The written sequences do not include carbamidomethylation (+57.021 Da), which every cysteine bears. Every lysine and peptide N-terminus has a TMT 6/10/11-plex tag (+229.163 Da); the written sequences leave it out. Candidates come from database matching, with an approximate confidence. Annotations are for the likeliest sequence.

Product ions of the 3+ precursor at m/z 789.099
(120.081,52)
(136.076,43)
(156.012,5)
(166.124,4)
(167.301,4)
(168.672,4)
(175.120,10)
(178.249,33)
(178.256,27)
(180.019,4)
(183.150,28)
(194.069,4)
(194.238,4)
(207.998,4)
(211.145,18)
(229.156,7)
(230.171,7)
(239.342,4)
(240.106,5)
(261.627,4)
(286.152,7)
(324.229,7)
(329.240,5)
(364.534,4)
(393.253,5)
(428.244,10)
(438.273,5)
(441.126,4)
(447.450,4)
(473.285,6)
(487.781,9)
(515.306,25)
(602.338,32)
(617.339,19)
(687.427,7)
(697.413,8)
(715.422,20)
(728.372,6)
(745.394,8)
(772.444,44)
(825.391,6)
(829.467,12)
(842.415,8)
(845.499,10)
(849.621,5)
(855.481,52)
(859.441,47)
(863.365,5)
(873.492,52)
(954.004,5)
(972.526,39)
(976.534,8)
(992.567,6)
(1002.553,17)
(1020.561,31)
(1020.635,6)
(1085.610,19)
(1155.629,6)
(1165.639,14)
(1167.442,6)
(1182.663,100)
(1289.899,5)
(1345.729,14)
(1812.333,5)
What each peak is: imm(F) at 120.081; imm(Y) at 136.076; y1 at 175.120; internal-PL-CO at 183.150; internal-PL at 211.145; tag ion at 230.171; y2-NH3 at 286.152; internal-PLI at 324.229; b1 at 329.240; internal-PLIN at 438.273; y4 at 473.285; b3 at 515.306; b4 at 602.338; y6 at 617.339; a5 at 687.427; b5-H2O at 697.413; b5 at 715.422; y7-NH3 at 728.372; y7 at 745.394; b6 at 772.444; y8-NH3 at 842.415; a7 at 845.499; b7-H2O at 855.481; y8 at 859.441; b7 at 873.492; y9 at 972.526; a8 at 992.567; b8-H2O at 1002.553; b8 at 1020.561; y10 at 1085.610; y11-NH3 at 1165.639; y11 at 1182.663; y12 at 1345.729
ID: VADSLGTFYPLINQGSGLQR, high, 99%
Modified residues: only the fixed ones | Formula: C103[13C]4H170N27[15N]O32 | Explained intensity: 78% | Backbone bonds with an ion: 15 of 19 | From protein: ATP-dependent endonuclease of the OLD family-like protein (Dhaf_4449, B8FVQ2) | Species: Desulfitobacterium hafniense | Measured neutral mass: 2364.275 Da | Order taken from the database: A2-D3, G15-S16, G17-Q19

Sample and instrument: The analysed material came from Desulfitobacterium hafniense DCB-2. Proteins were cut into peptides with trypsin. Data were collected with HCD fragmentation on Orbitrap Fusion Lumos.